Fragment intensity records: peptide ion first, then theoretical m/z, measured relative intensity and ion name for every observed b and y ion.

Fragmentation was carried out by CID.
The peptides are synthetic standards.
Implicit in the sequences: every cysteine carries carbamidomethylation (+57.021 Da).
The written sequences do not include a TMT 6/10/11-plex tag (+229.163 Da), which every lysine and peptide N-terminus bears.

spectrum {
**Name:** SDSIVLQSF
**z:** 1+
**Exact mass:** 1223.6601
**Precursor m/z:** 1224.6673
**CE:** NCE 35
432.229[22.0] (b2+)
519.261[20.0] (b3+)
632.345[46.0] (b4+)
731.414[83.0] (b5+)
844.498[77.0] (b6+)
972.556[100.0] (b7+)
1059.588[53.0] (b8+)
}

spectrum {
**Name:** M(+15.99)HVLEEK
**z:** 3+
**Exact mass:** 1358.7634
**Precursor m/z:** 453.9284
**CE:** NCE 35
257.636[19.6] (b2++)
307.170[100.0] (b3++)
317.684[7.8] (y3++)
363.712[66.7] (b4++)
374.226[17.7] (y4++)
376.276[37.3] (y1+)
377.206[7.8] (b1+)
423.760[15.7] (y5++)
428.233[62.7] (b5++)
492.755[15.7] (b6++)
505.318[66.7] (y2+)
514.265[76.5] (b2+)
613.333[31.4] (b3+)
634.361[100.0] (y3+)
726.417[5.9] (b4+)
747.445[56.9] (y4+)
}

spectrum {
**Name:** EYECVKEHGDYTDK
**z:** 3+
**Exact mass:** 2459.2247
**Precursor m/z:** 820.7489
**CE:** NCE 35
359.213[7.0] (b1+)
376.276[28.0] (y1+)
491.303[5.0] (y2+)
522.276[3.0] (b2+)
532.764[2.0] (y7++)
592.350[6.0] (y3+)
634.341[9.0] (b6++)
651.319[8.0] (b3+)
698.863[26.0] (b7++)
755.414[37.0] (y4+)
767.392[100.0] (b8++)
775.914[8.0] (y9++)
795.903[12.0] (b9++)
811.349[9.0] (b4+)
853.416[47.0] (b10++)
870.441[4.0] (y5+)
905.464[12.0] (y11++)
910.418[4.0] (b5+)
927.462[16.0] (y6+)
934.948[4.0] (b11++)
969.985[5.0] (y12++)
985.472[2.0] (b12++)
1042.985[65.0] (b13++)
1051.517[17.0] (y13++)
1064.521[10.0] (y7+)
1193.564[3.0] (y8+)
1267.676[2.0] (b6+)
1396.718[3.0] (b7+)
1550.822[2.0] (y9+)
1705.826[1.0] (b10+)
}

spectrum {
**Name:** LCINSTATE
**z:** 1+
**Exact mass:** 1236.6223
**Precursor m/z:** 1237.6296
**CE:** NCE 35
503.285[26.0] (b2+)
616.369[28.0] (b3+)
730.412[49.0] (b4+)
817.444[40.0] (b5+)
895.383[2.0] (y8+)
918.492[68.0] (b6+)
989.529[94.0] (b7+)
1090.576[100.0] (b8+)
}

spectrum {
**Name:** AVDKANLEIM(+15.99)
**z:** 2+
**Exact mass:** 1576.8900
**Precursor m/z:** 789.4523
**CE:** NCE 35
279.137[2.0] (y2+)
301.207[2.0] (b1+)
400.276[3.0] (b2+)
472.302[2.0] (b5++)
515.303[24.0] (b3+)
529.324[5.0] (b6++)
585.866[9.0] (b7++)
650.387[49.0] (b8++)
706.929[100.0] (b9++)
872.561[2.0] (b4+)
943.598[2.0] (b5+)
1057.641[2.0] (b6+)
1063.602[12.0] (y7+)
1170.725[3.0] (b7+)
1178.629[2.0] (y8+)
1277.697[1.0] (y9+)
1299.767[4.0] (b8+)
1412.851[1.0] (b9+)
}

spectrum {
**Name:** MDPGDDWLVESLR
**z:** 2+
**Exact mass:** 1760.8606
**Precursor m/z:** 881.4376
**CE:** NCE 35
361.211[7.0] (b1+)
375.235[4.0] (y3+)
476.238[84.0] (b2+)
504.278[1.0] (y4+)
603.346[2.0] (y5+)
716.430[1.0] (y6+)
745.339[19.0] (b5+)
860.366[23.0] (b6+)
902.509[28.0] (y7+)
1017.536[24.0] (y8+)
1046.445[2.0] (b7+)
1132.563[1.0] (y9+)
1159.529[4.0] (b8+)
1189.585[1.0] (y10+)
1258.598[4.0] (b9+)
1286.638[100.0] (y11+)
1387.640[5.0] (b10+)
1401.664[4.0] (y12+)
1587.756[1.0] (b12+)
}

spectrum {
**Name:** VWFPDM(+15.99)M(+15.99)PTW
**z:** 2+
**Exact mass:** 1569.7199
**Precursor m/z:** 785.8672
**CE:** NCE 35
306.145[4.1] (y2+)
329.239[9.3] (b1+)
403.198[32.0] (y3+)
515.318[33.0] (b2+)
550.233[7.2] (y4+)
662.386[100.0] (b3+)
697.268[47.4] (y5+)
759.439[20.6] (b4+)
812.295[2.1] (y6+)
874.466[7.2] (b5+)
909.348[76.3] (y7+)
1021.501[14.4] (b6+)
1056.417[19.6] (y8+)
1168.537[57.7] (b7+)
1242.496[7.2] (y9+)
1366.637[4.1] (b9+)
}